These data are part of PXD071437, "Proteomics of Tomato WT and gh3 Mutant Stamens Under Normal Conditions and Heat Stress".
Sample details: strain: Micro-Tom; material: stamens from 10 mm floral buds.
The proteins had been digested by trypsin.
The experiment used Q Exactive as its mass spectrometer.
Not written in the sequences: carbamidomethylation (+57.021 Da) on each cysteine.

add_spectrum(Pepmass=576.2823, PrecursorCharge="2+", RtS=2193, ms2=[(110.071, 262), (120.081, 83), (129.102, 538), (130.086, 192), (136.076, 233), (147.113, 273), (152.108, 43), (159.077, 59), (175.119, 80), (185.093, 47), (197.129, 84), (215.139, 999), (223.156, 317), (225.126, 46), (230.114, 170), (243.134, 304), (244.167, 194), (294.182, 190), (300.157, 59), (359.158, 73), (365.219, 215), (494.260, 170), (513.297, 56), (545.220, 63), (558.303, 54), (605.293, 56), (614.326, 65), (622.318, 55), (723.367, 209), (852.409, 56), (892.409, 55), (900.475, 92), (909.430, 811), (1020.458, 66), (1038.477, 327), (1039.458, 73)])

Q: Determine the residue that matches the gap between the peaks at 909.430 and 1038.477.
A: The distance between the peaks is 129.047, which fits the residue mass of glutamate (E), 129.043.

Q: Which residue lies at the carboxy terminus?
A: Lysine, K.

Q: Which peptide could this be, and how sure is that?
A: LEGETQEAFK (99%)

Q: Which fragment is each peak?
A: 120.08 = imm(F), 129.10 = y1-H2O, 130.09 = y1-NH3, 147.11 = y1, 215.14 = a2, 225.13 = b2-H2O, 230.11 = int TQ, 243.13 = b2, 294.18 = y2, 300.16 = b3, 359.16 = int ETQ, 365.22 = y3, 494.26 = y4, 605.29 = y5-NH3, 622.32 = y5, 723.37 = y6, 852.41 = y7, 892.41 = y8-NH3, 909.43 = y8, 1020.46 = y9-H2O, 1038.48 = y9

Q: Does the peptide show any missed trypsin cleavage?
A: None.

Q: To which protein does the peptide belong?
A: Translationally-controlled tumor protein homolog (TCTP, Q6DUX3), residues 102 to 111 (shared; other genes: 1).

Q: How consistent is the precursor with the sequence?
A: The calculated m/z equals 576.2826; accordingly, the error equals -0.5 ppm.